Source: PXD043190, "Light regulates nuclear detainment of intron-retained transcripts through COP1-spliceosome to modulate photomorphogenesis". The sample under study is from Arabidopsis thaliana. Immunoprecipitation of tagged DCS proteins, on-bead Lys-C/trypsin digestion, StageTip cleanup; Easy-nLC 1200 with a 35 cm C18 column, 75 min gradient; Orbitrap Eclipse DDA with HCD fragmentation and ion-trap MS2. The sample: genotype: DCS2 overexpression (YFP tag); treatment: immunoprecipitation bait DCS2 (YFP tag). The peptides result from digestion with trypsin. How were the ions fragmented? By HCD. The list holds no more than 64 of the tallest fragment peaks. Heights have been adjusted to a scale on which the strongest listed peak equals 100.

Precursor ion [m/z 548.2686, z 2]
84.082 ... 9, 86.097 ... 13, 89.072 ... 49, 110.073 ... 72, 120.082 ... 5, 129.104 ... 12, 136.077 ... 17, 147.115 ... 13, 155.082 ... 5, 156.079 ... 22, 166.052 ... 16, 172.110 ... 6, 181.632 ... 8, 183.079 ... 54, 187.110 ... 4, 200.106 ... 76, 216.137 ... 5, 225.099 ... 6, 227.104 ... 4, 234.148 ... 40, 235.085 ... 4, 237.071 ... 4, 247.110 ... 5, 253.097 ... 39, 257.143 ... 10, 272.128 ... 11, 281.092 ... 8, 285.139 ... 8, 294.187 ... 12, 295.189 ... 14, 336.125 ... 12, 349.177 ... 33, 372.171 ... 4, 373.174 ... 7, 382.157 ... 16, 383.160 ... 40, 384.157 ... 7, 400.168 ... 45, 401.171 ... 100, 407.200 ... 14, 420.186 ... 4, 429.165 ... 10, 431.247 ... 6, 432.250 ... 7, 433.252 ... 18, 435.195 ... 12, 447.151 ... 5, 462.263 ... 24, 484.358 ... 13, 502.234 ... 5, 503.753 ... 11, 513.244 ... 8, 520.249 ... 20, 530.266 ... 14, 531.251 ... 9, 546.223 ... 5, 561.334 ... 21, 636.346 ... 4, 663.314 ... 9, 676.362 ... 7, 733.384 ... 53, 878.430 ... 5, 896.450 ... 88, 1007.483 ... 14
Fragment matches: 147.115 = y1, 234.148 = y2, 349.177 = y3, 462.263 = y4, 561.334 = y5, 676.362 = y6, 733.384 = y7, 896.450 = y8, 200.106 = b2, 129.104 = y1-18, 216.137 = y2-18, 878.430 = y8-18, 1007.483 = y9-17, 503.753 = y9-18^2, 183.079 = b2-17, 172.110 = a2, 272.128 = GDV internal, 336.125 = YGD internal, 435.195 = YGDV internal, 84.082 = immonium K-17, 86.097 = immonium L/I, 136.077 = immonium Y
Candidates, best first:
1. AQYGDVIDSK | 0.99
Modifications: none; Elemental formula: C47H74N12O18; Calculated mass: 1094.5244 Da; Share of listed intensity explained: 45%; Bonds covered: 8 of 9; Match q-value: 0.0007; Measured neutral mass: 1094.523 Da; Cleavage: one end was not made by the enzyme